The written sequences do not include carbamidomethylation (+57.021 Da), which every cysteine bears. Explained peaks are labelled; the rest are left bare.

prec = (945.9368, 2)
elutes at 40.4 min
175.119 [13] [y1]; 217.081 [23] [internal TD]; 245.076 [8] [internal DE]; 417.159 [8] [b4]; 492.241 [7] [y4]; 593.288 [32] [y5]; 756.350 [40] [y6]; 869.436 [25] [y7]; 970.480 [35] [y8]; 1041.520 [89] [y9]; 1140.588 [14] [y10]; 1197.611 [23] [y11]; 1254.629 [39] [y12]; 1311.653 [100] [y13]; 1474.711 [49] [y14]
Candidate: ATDEYGGGVATLYTTSER 99%
Modified residues: none; Chemical formula: C80H123N21O32; Bond coverage: 12 of 17; Precursor neutral mass: 1889.859 Da; Stretches of unproven order: A1-E4, T15-E17

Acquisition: The digesting enzyme was trypsin. Acquisition instrument: Q Exactive HF.